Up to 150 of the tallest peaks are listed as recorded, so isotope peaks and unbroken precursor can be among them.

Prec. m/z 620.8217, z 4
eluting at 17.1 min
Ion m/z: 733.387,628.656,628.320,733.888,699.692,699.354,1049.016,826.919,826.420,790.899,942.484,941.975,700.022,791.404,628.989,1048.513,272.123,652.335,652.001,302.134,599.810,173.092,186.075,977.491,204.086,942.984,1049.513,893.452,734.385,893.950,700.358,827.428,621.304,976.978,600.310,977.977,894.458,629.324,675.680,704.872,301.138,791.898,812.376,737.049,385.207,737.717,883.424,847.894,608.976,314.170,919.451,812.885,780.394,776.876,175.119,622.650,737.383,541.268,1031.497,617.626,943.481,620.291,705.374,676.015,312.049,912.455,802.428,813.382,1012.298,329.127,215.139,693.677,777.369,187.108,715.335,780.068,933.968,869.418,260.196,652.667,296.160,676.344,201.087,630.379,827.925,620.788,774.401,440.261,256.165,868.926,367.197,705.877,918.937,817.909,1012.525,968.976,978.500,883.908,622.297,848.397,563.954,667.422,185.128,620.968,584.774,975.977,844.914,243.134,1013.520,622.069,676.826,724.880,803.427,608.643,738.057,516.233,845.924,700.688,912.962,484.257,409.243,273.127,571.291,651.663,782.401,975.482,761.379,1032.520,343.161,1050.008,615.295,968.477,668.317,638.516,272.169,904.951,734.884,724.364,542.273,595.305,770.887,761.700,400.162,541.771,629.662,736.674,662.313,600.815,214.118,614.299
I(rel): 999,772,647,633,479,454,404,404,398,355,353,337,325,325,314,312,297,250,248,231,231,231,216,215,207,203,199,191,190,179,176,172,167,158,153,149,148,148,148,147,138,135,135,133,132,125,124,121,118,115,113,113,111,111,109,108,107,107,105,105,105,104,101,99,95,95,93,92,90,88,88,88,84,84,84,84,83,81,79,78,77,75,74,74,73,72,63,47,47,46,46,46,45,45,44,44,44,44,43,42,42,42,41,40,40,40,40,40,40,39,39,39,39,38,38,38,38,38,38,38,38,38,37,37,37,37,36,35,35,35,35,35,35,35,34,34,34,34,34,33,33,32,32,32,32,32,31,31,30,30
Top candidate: AAELAAAPPHRNLHNDGDVEAALK 99%
Modifications: none | Formula: C106H170N34O35 | Monoisotopic mass: 2479.2568 Da | Precursor error: +0.4 ppm | Share of listed intensity explained: 43% | Species: Caulobacter vibrioides | Order taken from the database: H10-L13, G17-D18, L23-K24
Assignments:
  260.196 y2
  630.379 y6
  802.428 y8
  1031.497 y10
  584.774 y11++
  844.914 y15++
  893.452 y16++
  941.975 y17++
  628.320 y17+++
  977.491 y18++
  652.001 y18+++
  675.680 y19+++
  699.354 y20+++
  737.049 y21+++
  780.068 y22+++
  272.123 b3
  385.207 b4
  782.401 b15++
  617.626 b18+++
  975.482 b19++
  693.677 b20+++
  968.477 y18-H2O++
  367.197 b4-H2O
  774.401 b9-H2O
  827.428 p+++
  214.118 int(AAA)
  256.165 int(LAA)
  296.160 int(AEL-H2O)
  314.170 int(AEL)
  273.127 b3 iso1
  628.656 y17+++ iso1
  628.989 y17+++ iso2
  629.324 y17+++ iso3
  652.335 y18+++ iso1
  652.667 y18+++ iso2
  676.015 y19+++ iso1
  676.344 y19+++ iso2
  699.692 y20+++ iso1
  700.022 y20+++ iso2
  700.358 y20+++ iso3
  737.383 y21+++ iso1
  737.717 y21+++ iso2
  738.057 y21+++ iso3
  803.427 y8 iso1
  893.950 y16++ iso1
  894.458 y16++ iso2
  942.484 y17++ iso1
  942.984 y17++ iso2
  943.481 y17++ iso3
  968.976 y18-H2O++ iso1
  975.977 b19++ iso1

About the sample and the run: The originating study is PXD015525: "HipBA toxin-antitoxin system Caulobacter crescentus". This sample is of Caulobacter vibrioides NA1000 origin. Enzyme used for proteolysis: trypsin. Acquisition: HCD on Q Exactive.